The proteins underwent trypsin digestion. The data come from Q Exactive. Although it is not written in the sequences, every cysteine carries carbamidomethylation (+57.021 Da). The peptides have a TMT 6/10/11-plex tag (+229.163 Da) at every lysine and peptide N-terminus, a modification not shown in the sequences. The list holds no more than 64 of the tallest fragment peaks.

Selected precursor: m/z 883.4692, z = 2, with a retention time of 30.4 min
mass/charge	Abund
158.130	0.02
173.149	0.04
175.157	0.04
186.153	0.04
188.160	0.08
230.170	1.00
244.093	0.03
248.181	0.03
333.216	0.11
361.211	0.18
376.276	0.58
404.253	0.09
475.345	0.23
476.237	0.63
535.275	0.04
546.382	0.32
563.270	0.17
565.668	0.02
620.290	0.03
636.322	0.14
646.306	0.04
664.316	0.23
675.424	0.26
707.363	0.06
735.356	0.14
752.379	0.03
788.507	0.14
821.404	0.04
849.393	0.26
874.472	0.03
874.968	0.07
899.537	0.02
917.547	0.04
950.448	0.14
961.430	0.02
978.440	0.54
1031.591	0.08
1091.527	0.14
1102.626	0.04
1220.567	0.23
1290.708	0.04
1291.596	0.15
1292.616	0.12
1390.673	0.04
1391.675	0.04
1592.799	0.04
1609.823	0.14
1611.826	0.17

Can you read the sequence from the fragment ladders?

Precursor neutral mass is 1764.924 Da (m/z 883.4692, charge state 2+).

y series from the C-terminal end, starting value H2O + H+ (19.018):
y1 376.276: +357.258 = K(+229.16)
y2 475.345: +99.069 = V
y3 546.382: +71.037 = A
y4 675.424: +129.042 = E
y5 788.507: +113.083 = L/I
y6 917.547: +129.040 = E
y7 1031.591: +114.044 = N
y8 1102.626: +71.035 = A
y10 1290.708: +188.082 = possibly S + T
Between the last y ion and the whole peptide (MH+): 475.22 = possibly D + M, after taking off the terminal +229.16

The b series goes from the N-terminus, and its starting value is a proton (1.007):
b1 361.211: +360.204 = M with the terminal +229.16
b2 476.237: +115.026 = D
b3 563.270: +87.033 = S
b4 664.316: +101.046 = T
b5 735.356: +71.040 = A
b6 849.393: +114.037 = N
b7 978.440: +129.047 = E
b8 1091.527: +113.087 = L/I
b9 1220.567: +129.040 = E
b10 1291.596: +71.029 = A
b11 1390.673: +99.077 = V
Spacing between the final b ion and MH+ minus water: 357.25 = K(+229.16)

MDSTANEIEAVK is the matched peptide, and its calculated mass is 1764.933 Da. The ladders do not distinguish L from I.

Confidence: almost certain, 99%
Fragment matches: 230.170 cleaved tag, 244.093 internal-NE, 333.216 a1, 361.211 b1, 376.276 y1, 475.345 y2, 476.237 b2, 535.275 a3, 546.382 y3, 563.270 b3, 636.322 a4, 646.306 b4-H2O, 664.316 b4, 675.424 y4, 707.363 a5, 735.356 b5, 788.507 y5, 821.404 a6, 849.393 b6, 874.472 precursor-H2O^2+, 874.968 precursor-NH3^2+, 899.537 y6-H2O, 917.547 y6, 950.448 a7, 978.440 b7, 1031.591 y7, 1091.527 b8, 1102.626 y8, 1220.567 b9, 1290.708 y10, 1291.596 b10, 1390.673 b11, 1391.675 b11 isotope